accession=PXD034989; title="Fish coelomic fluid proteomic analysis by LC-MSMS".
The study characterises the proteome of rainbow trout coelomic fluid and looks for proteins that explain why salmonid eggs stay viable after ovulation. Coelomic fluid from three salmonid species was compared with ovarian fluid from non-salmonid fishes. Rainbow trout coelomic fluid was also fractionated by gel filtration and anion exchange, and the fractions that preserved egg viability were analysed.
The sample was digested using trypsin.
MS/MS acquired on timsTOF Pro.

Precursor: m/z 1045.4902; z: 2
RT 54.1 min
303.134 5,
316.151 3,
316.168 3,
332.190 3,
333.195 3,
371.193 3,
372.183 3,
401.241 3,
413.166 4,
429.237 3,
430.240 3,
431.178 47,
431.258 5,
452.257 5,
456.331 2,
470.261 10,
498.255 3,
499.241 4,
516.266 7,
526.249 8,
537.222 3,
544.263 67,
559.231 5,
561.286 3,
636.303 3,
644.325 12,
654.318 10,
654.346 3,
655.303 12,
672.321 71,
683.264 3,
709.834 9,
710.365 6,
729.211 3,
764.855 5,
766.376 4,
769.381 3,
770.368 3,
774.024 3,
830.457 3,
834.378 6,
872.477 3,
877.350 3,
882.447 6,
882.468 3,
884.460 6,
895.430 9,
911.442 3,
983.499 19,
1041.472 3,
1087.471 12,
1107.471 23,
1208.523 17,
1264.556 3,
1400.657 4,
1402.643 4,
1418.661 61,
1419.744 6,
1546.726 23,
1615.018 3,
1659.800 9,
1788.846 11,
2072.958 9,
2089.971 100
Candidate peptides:
- DSVEIQPLTGTDC(+57.02)QDVANK | almost certain, 99%
Modifications: carbamidomethylation on C13
Precursor error: +1.2 ppm
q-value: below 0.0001
Precursor neutral mass: 2088.966 Da
Order not shown by the fragments: D1-V3, G10-D12, C13-D15, A17-K19
Peaks accounted for:
precursor 2089.971
b(6) 672.321
b(5) 544.263
y(13) 1418.661
b(4) 431.178
y(14) 1546.726
y(10) 1107.471
b(9) 983.499
y(11) 1208.523
a(6) 644.325
b(6)-NH3 655.303
y(16) 1788.846
b(6)-H2O 654.318
int(VEIQ) 470.261
y(15) 1659.800
y(13)++ 709.834
b(5)-H2O 526.249
a(5) 516.266
y(7) 834.378
b(8) 882.447
y(14)-H2O++ 764.855
y(4) 431.258
b(4)-H2O 413.166
y(13)-H2O 1400.657
y(3) 332.190
int(SVE) 316.151
b(7) 769.381
int(EIQ) 371.193
int(SVEI) 429.237